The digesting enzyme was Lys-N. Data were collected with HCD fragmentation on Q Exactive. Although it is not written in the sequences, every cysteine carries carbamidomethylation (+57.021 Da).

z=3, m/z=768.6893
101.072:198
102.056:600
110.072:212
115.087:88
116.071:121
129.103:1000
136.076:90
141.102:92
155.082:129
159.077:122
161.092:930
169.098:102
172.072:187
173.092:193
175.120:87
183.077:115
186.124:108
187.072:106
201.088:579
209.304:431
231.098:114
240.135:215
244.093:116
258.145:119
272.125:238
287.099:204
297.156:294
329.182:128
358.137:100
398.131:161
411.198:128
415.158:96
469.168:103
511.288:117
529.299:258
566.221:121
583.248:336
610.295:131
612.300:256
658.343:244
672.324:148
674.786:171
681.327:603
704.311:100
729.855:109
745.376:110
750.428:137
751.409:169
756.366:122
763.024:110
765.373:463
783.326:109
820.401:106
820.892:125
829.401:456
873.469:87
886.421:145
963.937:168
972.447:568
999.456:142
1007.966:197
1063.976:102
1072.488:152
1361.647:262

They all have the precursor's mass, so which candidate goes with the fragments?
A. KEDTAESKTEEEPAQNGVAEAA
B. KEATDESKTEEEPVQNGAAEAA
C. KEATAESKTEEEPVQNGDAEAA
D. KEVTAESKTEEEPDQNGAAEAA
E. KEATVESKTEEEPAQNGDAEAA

KEATVESKTEEEPAQNGDAEAA (E). Ion matches (b and y): 5 for A, 6 for B, 9 for C, 12 for D and 16 for E.

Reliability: 0.99
Fragment ions:
immonium Q 101.072
immonium E 102.056
int(PA-CO) 141.102
int(AT-H2O) 155.082
int(DA-CO) 159.077
y2 161.092
int(PA) 169.098
int(NG) 172.072
int(AT) 173.092
int(EA-H2O) 183.077
int(DA) 187.072
int(EA) 201.088
int(TE) 231.098
b2-H2O 240.135
int(GDA) 244.093
b2 258.145
y3-H2O 272.125
int(NGD) 287.099
int(PAQ) 297.156
b3 329.182
int(NGDA) 358.137
int(PAQN) 411.198
int(QNGD) 415.158
b5-H2O 511.288
b5 529.299
int(PAQNGD) 583.248
b6 658.343
b12-H2O(2+) 672.324
b12(2+) 681.327
b13(2+) 729.855
b7 745.376
b14-H2O(2+) 756.366
b14(2+) 765.373
b15-H2O(2+) 820.401
b15-NH3(2+) 820.892
b15(2+) 829.401
b8 873.469
b16(2+) 886.421
b18-NH3(2+) 963.937
b18(2+) 972.447
b19-NH3(2+) 999.456
b19(2+) 1007.966
b20-NH3(2+) 1063.976
b20(2+) 1072.488
b12 1361.647